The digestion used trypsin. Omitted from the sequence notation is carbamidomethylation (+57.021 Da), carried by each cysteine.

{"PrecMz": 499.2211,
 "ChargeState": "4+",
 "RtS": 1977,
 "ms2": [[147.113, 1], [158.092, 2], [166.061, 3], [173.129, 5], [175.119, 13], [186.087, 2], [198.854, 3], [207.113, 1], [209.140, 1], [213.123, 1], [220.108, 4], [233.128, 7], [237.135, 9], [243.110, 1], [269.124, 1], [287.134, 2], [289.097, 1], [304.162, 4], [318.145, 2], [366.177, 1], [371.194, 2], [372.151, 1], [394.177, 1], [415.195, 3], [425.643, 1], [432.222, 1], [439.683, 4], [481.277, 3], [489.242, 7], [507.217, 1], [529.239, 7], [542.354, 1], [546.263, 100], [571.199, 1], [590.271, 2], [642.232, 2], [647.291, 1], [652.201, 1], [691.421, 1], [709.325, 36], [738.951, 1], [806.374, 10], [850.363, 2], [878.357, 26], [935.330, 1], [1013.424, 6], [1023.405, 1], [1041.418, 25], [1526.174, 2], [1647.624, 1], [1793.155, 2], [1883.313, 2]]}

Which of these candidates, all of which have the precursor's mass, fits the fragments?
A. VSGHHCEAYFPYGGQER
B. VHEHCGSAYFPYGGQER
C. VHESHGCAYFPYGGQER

C, which is VHESHGCAYFPYGGQER.

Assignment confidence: firm
What each peak is: 158.092 is y1-NH3; 175.119 is y1; 186.087 is GQ internal; 209.140 is a2; 237.135 is b2; 243.110 is GGQ internal; 287.134 is y2-NH3; 289.097 is GCA internal; 304.162 is y2; 318.145 is PYG internal; 366.177 is b3; 372.151 is GGQE internal; 415.195 is y3-NH3; 432.222 is y3; 439.683 is b8^2+; 489.242 is y4; 529.239 is y5-NH3; 546.263 is y5; 590.271 is b5; 647.291 is b6; 709.325 is y6; 806.374 is y7; 850.363 is a8; 878.357 is b8; 1013.424 is a9; 1023.405 is b9-H2O; 1041.418 is b9